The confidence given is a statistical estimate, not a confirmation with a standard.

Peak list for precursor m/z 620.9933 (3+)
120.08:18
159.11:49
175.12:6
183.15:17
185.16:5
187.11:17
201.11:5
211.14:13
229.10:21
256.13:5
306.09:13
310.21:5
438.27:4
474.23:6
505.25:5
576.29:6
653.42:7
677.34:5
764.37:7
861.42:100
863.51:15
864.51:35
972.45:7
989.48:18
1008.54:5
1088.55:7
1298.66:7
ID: SVSAFAPIVQPSTAGWSR
Conf.: 99%
Elemental formula: C84H129N23O25
Mass error: +2.7 ppm
Explained intensity: 72%
Taxon: Brucella abortus
Precursor neutral mass: 1859.958 Da
Stretches of unproven order: S1-V2, S3-I8, G15-S17
Fragment matches: {"y1": 175.12, "y4": 505.25, "y5": 576.29, "y6": 677.34, "y7": 764.37, "y8": 861.42, "y9": 989.48, "y10": 1088.55, "b2": 187.11, "y9-NH3": 972.45, "b3-H2O": 256.13, "b5-H2O": 474.23, "a2": 159.11, "internal PI-CO": 183.15, "internal PI": 211.14, "internal PIV": 310.21, "internal PIVQ": 438.27, "imm F": 120.08}

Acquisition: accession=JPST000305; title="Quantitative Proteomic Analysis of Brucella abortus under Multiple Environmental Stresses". The biological material was derived from Brucella abortus. Experimental condition: strain: 104-M; material: cells. Digestion protease: trypsin. The mass spectrometer used for acquisition was Q Exactive.